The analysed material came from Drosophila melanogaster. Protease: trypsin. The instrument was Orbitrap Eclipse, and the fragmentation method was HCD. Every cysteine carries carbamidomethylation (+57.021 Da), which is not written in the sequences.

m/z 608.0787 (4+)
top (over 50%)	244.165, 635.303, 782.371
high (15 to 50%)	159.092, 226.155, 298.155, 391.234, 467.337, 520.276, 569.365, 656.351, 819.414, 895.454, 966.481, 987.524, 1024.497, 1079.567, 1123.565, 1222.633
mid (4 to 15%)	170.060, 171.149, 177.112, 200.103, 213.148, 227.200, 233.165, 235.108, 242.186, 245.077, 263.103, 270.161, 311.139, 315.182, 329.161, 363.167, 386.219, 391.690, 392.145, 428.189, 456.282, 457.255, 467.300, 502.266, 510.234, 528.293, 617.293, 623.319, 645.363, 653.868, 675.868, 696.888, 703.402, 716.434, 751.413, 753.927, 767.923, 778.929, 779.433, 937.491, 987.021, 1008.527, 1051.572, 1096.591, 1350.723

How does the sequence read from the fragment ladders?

Precursor at m/z 608.0787 and 4+, hence neutral mass 2428.286 Da.

y ions read from the C-terminal end; the starting point is water plus a proton (19.018):
y2 244.165: +225.147 = a mass that would fit K + P
y3 391.234: +147.069 = F
y4 520.276: +129.042 = E
y5 635.303: +115.027 = D
y6 782.371: +147.068 = F
y7 895.454: +113.083 = L/I
y8 1024.497: +129.043 = E
y9 1123.565: +99.068 = V
y10 1222.633: +99.068 = V
y11 1350.723: +128.090 = K
Beyond the last y ion, up to the whole peptide (MH+): 1078.57 = unidentified residues

b series | from N-terminus | start H+ (1.007):
b ion 329.161: +328.154 = unidentified residues
b ion 457.255: +128.094 = K
b ion 528.293: +71.038 = A
b ion 656.351: +128.058 = Q
b ion 819.414: +163.063 = Y
b ion 966.481: +147.067 = F
b ion 1079.567: +113.086 = L/I

Partial sequence: (328.154 Da)KAQYFLKVVELFDEF(225.147 Da). Leu and Ile weigh the same, so both are written L.

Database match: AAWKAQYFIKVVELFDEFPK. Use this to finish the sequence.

AAW weighs 328.154, for the gap of 328.154.
PK weighs 225.148, for the gap of 225.147.
Its calculated mass is 2428.283 Da, and the precursor gives 2428.286.

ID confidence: 0.99
Labelled peaks: y2 (244.165), y3 (391.234), y4 (520.276), y5 (635.303), y6 (782.371), y6^2 (391.690), y7 (895.454), y8 (1024.497), y9 (1123.565), y10 (1222.633), y11 (1350.723), y11^2 (675.868), y16^2 (987.021), b3 (329.161), b4 (457.255), b5 (528.293), b6 (656.351), b7 (819.414), b8 (966.481), b9 (1079.567), b11^2 (653.868), b12^2 (703.402), b13^2 (767.923), y2-18 (226.155), y4-18 (502.266), y5-18 (617.293), a9 (1051.572), internal AQ (200.103), internal FD-28 (235.108), internal IK (242.186), internal DE (245.077), internal FD (263.103), internal YF (311.139), internal WK (315.182), internal AQY (363.167), internal AWK (386.219), internal FDE (392.145), internal KVVE (456.282), internal AQYF (510.234), imm(W) (159.092), y16^2 M+1 (987.524)